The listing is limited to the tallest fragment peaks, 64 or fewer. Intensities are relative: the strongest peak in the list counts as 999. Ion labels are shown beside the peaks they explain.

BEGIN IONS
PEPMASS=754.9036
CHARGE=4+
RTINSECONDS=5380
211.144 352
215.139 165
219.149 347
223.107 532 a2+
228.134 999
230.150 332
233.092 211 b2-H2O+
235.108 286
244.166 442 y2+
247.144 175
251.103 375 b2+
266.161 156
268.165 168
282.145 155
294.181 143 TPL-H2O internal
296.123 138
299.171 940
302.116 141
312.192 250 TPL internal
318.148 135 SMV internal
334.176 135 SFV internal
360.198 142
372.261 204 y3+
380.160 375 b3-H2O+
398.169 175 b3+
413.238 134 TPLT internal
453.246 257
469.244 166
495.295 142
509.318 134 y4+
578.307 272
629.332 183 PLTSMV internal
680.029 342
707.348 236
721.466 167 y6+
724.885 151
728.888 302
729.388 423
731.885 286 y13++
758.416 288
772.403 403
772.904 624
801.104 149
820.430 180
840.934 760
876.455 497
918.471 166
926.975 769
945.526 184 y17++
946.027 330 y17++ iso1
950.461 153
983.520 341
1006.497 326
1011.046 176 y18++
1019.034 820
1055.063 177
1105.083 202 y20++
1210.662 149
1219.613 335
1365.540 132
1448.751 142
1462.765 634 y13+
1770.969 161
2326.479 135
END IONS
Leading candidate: YSFVTPLTSMVVTKPQGENTDVLHKPK (fairly high, 90%)
Modified residues: none | Theoretical neutral mass: 3015.5739 Da | Precursor mass error: +3.8 ppm | Explained intensity: 29% | Taxon: Dicentrarchus labrax | Precursor neutral mass: 3015.585 Da | Order not shown by the fragments: Y1-S2, V4-L7, T8-S9, V11-K14, P15-D21, V22-L23, P26-K27

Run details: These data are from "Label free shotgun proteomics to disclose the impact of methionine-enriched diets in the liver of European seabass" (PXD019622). Source organism: Dicentrarchus labrax. Recorded for this sample: material: liver; time: 85 days of feeding. Peptides were generated by digestion with trypsin. Data were collected on Q Exactive.